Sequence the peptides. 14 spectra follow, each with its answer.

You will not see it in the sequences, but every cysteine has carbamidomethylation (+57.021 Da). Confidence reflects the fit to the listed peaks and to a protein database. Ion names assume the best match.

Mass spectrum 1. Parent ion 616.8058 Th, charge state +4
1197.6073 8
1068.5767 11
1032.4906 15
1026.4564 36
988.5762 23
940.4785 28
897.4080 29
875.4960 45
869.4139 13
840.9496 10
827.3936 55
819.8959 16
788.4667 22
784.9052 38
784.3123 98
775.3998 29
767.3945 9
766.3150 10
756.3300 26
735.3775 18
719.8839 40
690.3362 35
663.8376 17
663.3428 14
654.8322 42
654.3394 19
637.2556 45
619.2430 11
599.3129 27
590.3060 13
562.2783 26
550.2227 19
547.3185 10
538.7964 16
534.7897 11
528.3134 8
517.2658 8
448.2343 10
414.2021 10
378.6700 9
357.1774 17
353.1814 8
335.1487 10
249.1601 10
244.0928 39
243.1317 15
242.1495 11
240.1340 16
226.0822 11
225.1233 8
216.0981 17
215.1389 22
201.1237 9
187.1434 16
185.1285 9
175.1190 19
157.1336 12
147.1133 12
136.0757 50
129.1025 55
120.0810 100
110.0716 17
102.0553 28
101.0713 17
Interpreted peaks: imm Q 101.0713 | imm E 102.0553 | imm H 110.0716 | imm F 120.0810 | imm Y 136.0757 | y1 175.1190 | internal-IE-CO 215.1389 | internal-IE-H2O 225.1233 | internal-LQ 242.1495 | internal-IE 243.1317 | y2 335.1487 | y6^2 414.2021 | y3 448.2343 | y8^2 534.7897 | b4 550.2227 | y4 562.2783 | y9-H2O^2 590.3060 | y9^2 599.3129 | b5-H2O 619.2430 | b5 637.2556 | y10-H2O^2 654.3394 | y10-NH3^2 654.8322 | y10^2 663.3428 | y5 690.3362 | y11^2 719.8839 | b6-H2O 766.3150 | y12-H2O^2 775.3998 | y6 827.3936 | y13^2 840.9496 | a7 869.4139 | b7 897.4080 | y7 940.4785 | b8 1026.4564 | y8 1068.5767 | y9 1197.6073
Candidate: DRYDSFIELQEKLHQNICR
Estimated probability: 99%
Other candidates: none in contention

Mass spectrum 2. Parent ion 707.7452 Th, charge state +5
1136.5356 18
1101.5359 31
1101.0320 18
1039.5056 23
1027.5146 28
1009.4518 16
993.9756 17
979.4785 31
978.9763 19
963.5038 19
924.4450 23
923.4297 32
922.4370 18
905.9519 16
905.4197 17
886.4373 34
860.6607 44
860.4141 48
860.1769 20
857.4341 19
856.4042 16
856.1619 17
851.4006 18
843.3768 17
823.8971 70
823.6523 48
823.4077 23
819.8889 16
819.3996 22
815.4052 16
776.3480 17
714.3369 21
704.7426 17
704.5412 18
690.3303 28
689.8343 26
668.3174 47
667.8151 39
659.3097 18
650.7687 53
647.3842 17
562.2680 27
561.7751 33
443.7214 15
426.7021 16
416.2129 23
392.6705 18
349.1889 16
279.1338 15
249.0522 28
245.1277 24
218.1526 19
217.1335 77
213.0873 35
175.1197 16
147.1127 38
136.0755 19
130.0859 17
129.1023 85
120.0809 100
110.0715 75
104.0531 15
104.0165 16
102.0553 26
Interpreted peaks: imm E 102.0553 | imm M 104.0531 | imm H 110.0715 | imm F 120.0809 | y1-H2O 129.1023 | y1-NH3 130.0859 | y1 147.1127 | a2 217.1335 | y2 218.1526 | b2 245.1277 | y3 349.1889 | b7^2 392.6705 | y10^2 561.7751 | y12-NH3^2 659.3097 | y12^2 667.8151 | y12^2+i 668.3174 | y6 714.3369 | y7 851.4006 | y22^3 856.4042 | y8-NH3 905.4197 | y8 922.4370 | y9 1009.4518 | b18^2 1027.5146 | b19^2 1101.0320 | b19^2+i 1101.5359
Candidate: PFSNSHNALKLRFPAEDEFPDLSAHNNHMAK
Estimated probability: 90%
Other candidates: none in contention

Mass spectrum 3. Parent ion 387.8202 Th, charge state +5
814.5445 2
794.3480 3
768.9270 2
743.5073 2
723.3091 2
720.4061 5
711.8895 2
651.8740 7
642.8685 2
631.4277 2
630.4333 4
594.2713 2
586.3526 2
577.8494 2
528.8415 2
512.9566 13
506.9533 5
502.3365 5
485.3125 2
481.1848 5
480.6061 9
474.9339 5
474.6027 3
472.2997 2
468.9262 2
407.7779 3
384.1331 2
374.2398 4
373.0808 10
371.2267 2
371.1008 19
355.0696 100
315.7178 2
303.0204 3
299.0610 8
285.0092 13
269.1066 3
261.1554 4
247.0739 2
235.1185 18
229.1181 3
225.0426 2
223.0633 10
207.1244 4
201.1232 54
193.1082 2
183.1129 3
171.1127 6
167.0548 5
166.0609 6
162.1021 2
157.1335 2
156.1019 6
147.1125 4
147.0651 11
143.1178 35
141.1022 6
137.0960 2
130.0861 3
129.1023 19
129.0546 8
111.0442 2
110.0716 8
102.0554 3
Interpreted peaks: imm E 102.0554 | imm H 110.0716 | y1-H2O 129.1023 | y1-NH3 130.0861 | a2 143.1178 | y1 147.1125 | b2 171.1127 | y2 261.1554 | y5^2 315.7178 | y3 374.2398 | internal-HMD 384.1331 | y7^2 407.7779 | y8^2 472.2997 | y12^3 480.6061 | internal-PHMD 481.1848 | y4-NH3 485.3125 | y4 502.3365 | y13^3 512.9566 | y9^2 528.8415 | y10^2 586.3526 | internal-PHMDI 594.2713 | y5 630.4333 | y11-H2O^2 642.8685 | y11^2 651.8740 | y12-NH3^2 711.8895 | y12^2 720.4061 | internal-PHMDIE 723.3091 | y6 743.5073 | y13^2 768.9270 | y7 814.5445
Candidate: AVDIPHMDIEALKKLNK
Estimated probability: 99%
Other candidates: none in contention

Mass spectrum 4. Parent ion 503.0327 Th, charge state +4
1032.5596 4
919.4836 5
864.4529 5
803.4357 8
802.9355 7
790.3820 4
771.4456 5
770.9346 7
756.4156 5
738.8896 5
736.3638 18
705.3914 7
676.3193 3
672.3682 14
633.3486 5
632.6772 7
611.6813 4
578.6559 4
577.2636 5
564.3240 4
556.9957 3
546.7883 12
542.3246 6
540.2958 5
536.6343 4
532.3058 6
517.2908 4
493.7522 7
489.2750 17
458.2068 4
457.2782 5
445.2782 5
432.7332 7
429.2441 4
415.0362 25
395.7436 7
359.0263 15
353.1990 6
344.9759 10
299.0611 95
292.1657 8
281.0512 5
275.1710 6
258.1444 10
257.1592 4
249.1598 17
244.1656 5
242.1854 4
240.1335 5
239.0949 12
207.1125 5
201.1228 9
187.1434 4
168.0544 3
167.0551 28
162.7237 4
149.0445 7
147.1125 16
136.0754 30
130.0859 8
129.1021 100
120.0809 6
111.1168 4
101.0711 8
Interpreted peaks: imm Q 101.0711 | y1-H2O 129.1021 | y1-NH3 130.0859 | imm Y 136.0754 | y1 147.1125 | a2 249.1598 | y2-H2O 257.1592 | y2-NH3 258.1444 | y2 275.1710 | b6^2 353.1990 | internal-KKGD 429.2441 | y8^2 432.7332 | y4-H2O 457.2782 | y9^2 489.2750 | y5 532.3058 | y10^2 546.7883 | b10-H2O^2 564.3240 | y17^3 632.6772 | y7-CH4SO 672.3682 | b6 705.3914 | y7 736.3638 | y14^2 738.8896 | y15-CH4SO^2 770.9346 | y15^2 802.9355 | y15^2+i 803.4357 | y8 864.4529
Candidate: IYKKGDIVDIKGM(ox)GTVQK
Estimated probability: 99%
Other candidates: none in contention

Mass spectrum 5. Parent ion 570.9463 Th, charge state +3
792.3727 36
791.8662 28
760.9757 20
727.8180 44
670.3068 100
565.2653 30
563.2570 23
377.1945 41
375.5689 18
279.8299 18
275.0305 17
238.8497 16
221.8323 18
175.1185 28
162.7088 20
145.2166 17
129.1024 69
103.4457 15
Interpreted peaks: b2^2 129.1024 | y1 175.1185 | y3 377.1945 | y5 563.2570 | p-NH3^3 565.2653 | y11^2 670.3068 | y12^2 727.8180 | y13^2 791.8662 | y13^2+i 792.3727
Candidate: KKDIRDYNDADMAR
Estimated probability: 90%
Other candidates: none in contention

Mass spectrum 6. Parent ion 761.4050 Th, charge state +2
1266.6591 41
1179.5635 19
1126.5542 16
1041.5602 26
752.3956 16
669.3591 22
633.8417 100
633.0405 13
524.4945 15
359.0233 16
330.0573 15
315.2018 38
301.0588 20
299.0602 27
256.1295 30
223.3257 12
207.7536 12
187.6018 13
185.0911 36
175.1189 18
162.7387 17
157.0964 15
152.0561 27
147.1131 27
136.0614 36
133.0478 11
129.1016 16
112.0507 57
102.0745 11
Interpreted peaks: y1-H2O 129.1016 | y1 147.1131 | a2 157.0964 | b2 185.0911 | b3 256.1295 | y3 315.2018 | y13^2 633.8417 | y14^2 669.3591 | p-H2O^2 752.3956 | y10 1041.5602 | y13 1266.6591
Candidate: SPAPGAPTRSPSTPAK
Estimated probability: 90%
Other candidates: none in contention

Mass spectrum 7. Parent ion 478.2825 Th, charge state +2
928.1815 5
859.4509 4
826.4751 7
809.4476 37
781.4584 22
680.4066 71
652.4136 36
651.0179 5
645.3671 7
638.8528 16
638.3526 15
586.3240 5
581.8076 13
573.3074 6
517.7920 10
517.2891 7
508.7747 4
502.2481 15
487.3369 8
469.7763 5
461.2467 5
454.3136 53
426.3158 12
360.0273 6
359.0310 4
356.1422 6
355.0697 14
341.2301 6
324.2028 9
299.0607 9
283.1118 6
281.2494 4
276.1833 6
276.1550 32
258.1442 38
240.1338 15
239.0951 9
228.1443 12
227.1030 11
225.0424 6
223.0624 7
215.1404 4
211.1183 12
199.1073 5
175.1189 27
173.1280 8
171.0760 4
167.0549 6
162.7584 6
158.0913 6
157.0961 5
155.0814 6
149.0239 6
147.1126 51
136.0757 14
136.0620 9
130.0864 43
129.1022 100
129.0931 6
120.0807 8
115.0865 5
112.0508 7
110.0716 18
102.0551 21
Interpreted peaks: imm E 102.0551 | y1-H2O 129.1022 | y1-NH3 130.0864 | y1 147.1126 | internal-PE-CO 199.1073 | b2-NH3 211.1183 | internal-PE 227.1030 | b2 228.1443 | y2-H2O 258.1442 | y2 276.1550 | b5^2 276.1833 | b3-NH3 324.2028 | b3 341.2301 | internal-PEE 356.1422 | a4 426.3158 | b4 454.3136 | y4 502.2481 | a6 652.4136 | b6 680.4066 | a7 781.4584 | b7 809.4476
Candidate: ARILPEEK
Estimated probability: 99%
Other candidates: none in contention

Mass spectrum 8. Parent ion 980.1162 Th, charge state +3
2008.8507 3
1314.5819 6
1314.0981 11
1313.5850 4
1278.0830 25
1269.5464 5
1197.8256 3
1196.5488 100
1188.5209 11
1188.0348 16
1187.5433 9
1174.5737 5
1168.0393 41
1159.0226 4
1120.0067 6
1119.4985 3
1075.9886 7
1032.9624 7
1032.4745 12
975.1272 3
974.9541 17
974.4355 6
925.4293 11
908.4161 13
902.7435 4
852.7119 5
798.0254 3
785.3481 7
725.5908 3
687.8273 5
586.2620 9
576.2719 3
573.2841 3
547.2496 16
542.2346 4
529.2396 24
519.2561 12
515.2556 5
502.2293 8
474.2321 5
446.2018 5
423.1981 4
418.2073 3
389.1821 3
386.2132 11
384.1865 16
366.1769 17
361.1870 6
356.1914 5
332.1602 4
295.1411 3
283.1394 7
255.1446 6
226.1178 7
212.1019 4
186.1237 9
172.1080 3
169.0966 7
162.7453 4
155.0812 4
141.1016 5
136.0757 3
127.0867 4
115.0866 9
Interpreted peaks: internal-GP-CO 127.0867 | imm Y 136.0757 | internal-PA-CO 141.1016 | internal-GP 155.0812 | internal-PA 169.0966 | internal-PN 212.1019 | internal-GPA 226.1178 | internal-GGPA 283.1394 | b4-H2O 295.1411 | internal-PAY 332.1602 | a5 356.1914 | b5-H2O 366.1769 | b5 384.1865 | y3 386.2132 | internal-GPAY 389.1821 | y4 515.2556 | a6 519.2561 | b6-H2O 529.2396 | b6 547.2496 | b7-H2O 586.2620 | y11^2 687.8273 | y25^3 908.4161 | y16^2 925.4293 | p-NH3^3 974.4355 | y17^2 974.9541 | y18^2 1032.4745 | y19^2 1075.9886 | y20^2 1119.4985 | y20^2+i 1120.0067 | y21-H2O^2 1159.0226 | y21^2 1168.0393 | y22-H2O^2 1187.5433 | y22-NH3^2 1188.0348 | y22^2 1196.5488 | y23-NH3^2 1269.5464 | y23^2 1278.0830 | y24^2 1313.5850 | y24^2+i 1314.0981
Candidate: TGGPAYGPSSDVSTASETESEKREEPNR
Estimated probability: 90%
Other candidates: none in contention

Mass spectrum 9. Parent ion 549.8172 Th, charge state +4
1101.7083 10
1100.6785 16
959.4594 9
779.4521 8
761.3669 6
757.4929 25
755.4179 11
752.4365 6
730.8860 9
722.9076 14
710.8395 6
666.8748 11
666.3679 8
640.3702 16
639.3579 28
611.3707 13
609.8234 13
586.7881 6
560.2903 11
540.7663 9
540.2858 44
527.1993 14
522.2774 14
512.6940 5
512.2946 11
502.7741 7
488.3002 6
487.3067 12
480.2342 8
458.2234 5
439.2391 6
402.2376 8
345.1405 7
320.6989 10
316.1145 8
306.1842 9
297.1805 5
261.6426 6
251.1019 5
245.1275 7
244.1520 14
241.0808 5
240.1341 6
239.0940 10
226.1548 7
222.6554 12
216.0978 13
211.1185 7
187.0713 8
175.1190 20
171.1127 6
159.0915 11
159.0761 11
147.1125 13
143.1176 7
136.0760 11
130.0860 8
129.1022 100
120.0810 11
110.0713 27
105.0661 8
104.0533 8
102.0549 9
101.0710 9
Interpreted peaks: imm Q 101.0710 | imm E 102.0549 | imm F 120.0810 | y1-H2O 129.1022 | y1-NH3 130.0860 | y1 147.1125 | b2-NH3 211.1185 | b5-H2O^2 261.6426 | internal-SQE 345.1405 | b4 439.2391 | internal-ISQE 458.2234 | a5 512.2946 | b5-H2O 522.2774 | b5 540.2858 | b6 639.3579 | y12^2 722.9076 | b7 752.4365 | y6 757.4929 | y13^2 779.4521 | y9 1100.6785
Candidate: ARPNTVISQEPFVPKKEKK
Estimated probability: 90%
Other candidates: none in contention

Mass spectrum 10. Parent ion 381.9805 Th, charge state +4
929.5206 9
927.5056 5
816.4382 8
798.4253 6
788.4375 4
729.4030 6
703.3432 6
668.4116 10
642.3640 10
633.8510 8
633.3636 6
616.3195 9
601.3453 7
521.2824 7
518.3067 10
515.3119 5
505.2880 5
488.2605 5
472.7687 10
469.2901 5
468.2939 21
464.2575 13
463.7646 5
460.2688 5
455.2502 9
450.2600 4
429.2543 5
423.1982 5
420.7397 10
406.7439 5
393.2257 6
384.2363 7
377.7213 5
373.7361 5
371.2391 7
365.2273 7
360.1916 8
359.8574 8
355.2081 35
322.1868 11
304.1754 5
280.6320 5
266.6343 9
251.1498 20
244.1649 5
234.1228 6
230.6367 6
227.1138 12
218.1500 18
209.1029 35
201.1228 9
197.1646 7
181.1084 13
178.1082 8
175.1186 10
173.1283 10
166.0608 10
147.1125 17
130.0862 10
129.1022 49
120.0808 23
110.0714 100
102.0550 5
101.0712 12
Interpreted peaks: imm Q 101.0712 | imm H 110.0714 | imm F 120.0808 | y1-H2O 129.1022 | y1-NH3 130.0862 | y1 147.1125 | y3^2 178.1082 | internal-HA-CO 181.1084 | y2-NH3 201.1228 | internal-HA 209.1029 | y2 218.1500 | internal-IH 251.1498 | internal-IHA 322.1868 | y3 355.2081 | b6^2 365.2273 | p-NH3^4 377.7213 | b7-NH3^2 420.7397 | b7^2 429.2543 | b12^3 460.2688 | b8-H2O^2 463.7646 | b8-NH3^2 464.2575 | y4 468.2939 | b8^2 472.7687 | internal-SRPF 488.2605 | y11-H2O^2 633.3636 | y11-NH3^2 633.8510 | y11^2 642.3640 | y6 668.4116 | b8-NH3 927.5056
Candidate: KLSRPFQSIIHAK
Estimated probability: 99%
Other candidates: none in contention

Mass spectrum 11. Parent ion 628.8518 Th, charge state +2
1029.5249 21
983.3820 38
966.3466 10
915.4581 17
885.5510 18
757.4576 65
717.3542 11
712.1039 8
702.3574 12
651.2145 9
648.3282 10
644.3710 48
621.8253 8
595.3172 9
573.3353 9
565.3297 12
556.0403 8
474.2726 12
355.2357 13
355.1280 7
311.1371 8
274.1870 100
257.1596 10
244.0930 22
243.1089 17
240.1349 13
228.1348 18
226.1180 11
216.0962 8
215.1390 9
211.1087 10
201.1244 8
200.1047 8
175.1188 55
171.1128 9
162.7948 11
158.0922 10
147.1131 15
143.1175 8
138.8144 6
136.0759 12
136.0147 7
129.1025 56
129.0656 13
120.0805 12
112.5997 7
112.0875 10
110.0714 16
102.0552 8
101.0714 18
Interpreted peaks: a2 101.0714 | imm E 102.0552 | imm R-NH3 112.0875 | b2 129.0656 | internal-AV-CO 143.1175 | y1-NH3 158.0922 | internal-AV 171.1128 | y1 175.1188 | internal-NE-CO 216.0962 | b3 243.1089 | internal-NE 244.0930 | y2-NH3 257.1596 | y2 274.1870 | b4-NH3 355.1280 | internal-LAVA 355.2357 | y5 573.3353 | b6-H2O 595.3172 | y6 644.3710 | y7 757.4576 | y8 885.5510
Candidate: GANEKLAVAEVR
Estimated probability: 99%
Other candidates: none in contention

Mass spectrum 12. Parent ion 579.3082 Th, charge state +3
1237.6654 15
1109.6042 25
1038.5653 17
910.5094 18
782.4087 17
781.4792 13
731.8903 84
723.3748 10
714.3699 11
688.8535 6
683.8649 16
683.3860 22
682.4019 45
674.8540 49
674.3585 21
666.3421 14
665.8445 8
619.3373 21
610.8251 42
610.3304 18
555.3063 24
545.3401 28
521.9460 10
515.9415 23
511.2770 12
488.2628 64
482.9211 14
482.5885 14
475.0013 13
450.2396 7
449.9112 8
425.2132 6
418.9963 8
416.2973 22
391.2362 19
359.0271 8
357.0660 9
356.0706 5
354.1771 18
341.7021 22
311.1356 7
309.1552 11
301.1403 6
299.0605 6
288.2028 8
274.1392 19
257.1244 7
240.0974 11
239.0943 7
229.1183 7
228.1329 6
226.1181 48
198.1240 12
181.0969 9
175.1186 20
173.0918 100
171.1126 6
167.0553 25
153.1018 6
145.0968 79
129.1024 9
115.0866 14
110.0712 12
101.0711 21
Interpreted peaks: imm Q 101.0711 | imm H 110.0712 | a2 145.0968 | b2 173.0918 | y1 175.1186 | internal-PQ-CO 198.1240 | internal-PQ 226.1181 | internal-EV 229.1183 | internal-QQ 257.1244 | b3 274.1392 | y2 288.2028 | y5^2 341.7021 | internal-PQQ 354.1771 | y6^2 391.2362 | y3 416.2973 | internal-PQQA 425.2132 | y12^3 488.2628 | y8-NH3^2 511.2770 | y13^3 521.9460 | y4 545.3401 | y9^2 555.3063 | y10-H2O^2 610.3304 | y10-NH3^2 610.8251 | y10^2 619.3373 | y11-H2O^2 674.3585 | y11-NH3^2 674.8540 | y5 682.4019 | y12-NH3^2 723.3748 | y12^2 731.8903 | y13^2 782.4087 | y7 910.5094 | y8 1038.5653 | y9 1109.6042 | y10 1237.6654
Candidate: TATPQQAQEVHEKLR
Estimated probability: 99%
Other candidates: none in contention

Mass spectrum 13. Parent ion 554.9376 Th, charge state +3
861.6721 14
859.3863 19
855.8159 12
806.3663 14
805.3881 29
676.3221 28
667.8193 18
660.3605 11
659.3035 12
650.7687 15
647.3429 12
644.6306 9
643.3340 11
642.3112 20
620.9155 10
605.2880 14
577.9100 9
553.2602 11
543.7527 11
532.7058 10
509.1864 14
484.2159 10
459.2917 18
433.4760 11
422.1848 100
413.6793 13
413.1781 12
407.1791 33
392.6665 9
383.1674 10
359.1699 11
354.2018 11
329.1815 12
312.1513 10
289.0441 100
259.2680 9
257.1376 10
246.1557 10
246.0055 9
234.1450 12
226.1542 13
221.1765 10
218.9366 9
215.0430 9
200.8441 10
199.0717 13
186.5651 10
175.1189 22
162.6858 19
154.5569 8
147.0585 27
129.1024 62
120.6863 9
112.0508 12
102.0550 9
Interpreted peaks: imm E 102.0550 | y1-H2O 129.1024 | y2 234.1450 | b5^2 257.1376 | b3-NH3 312.1513 | b3 329.1815 | y4 459.2917 | b6 642.3112 | y6-NH3 643.3340 | y12-NH3^2 659.3035 | y6 660.3605 | y12^2 667.8193
Candidate: KAEPSEVDM(ox)NSPKSK
Estimated probability: 90%
Other candidates: none in contention

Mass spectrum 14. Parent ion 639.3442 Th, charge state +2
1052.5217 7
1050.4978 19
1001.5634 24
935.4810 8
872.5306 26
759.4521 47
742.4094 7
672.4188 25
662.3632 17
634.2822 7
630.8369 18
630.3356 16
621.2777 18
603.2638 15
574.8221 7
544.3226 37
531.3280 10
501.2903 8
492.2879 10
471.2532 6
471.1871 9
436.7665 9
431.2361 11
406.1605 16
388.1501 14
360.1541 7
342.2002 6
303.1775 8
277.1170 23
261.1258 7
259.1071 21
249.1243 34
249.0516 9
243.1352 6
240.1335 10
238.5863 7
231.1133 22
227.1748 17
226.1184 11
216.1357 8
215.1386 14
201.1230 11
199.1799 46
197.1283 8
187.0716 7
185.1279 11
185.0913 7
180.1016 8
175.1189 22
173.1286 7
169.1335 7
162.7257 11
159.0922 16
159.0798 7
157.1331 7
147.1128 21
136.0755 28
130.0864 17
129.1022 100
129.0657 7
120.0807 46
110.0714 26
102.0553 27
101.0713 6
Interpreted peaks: imm Q 101.0713 | a1 102.0553 | imm F 120.0807 | internal-LS-CO 173.1286 | y1 175.1189 | internal-LS 201.1230 | internal-EL-CO 215.1386 | internal-SK 216.1357 | internal-EL 243.1352 | a2 249.1243 | b2-H2O 259.1071 | b2 277.1170 | y2 303.1775 | b3-H2O 388.1501 | b3 406.1605 | y3 431.2361 | y7^2 436.7665 | y8-H2O^2 492.2879 | y8^2 501.2903 | y4 544.3226 | y9^2 574.8221 | p-H2O^2 630.3356 | p-NH3^2 630.8369 | y5 672.4188 | y6-NH3 742.4094 | y6 759.4521 | y7 872.5306 | y8 1001.5634
Candidate: EFELSKLQQR
Estimated probability: 99%
Other candidates: none in contention

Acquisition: Material from Homo sapiens was analysed. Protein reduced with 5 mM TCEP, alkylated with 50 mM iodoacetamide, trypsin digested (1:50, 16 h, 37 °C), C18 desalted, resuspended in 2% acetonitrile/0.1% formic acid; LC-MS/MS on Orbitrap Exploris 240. The sample: treatment: untreated. Protease: trypsin. Spectra from Orbitrap Exploris 240, fragmentation method HCD.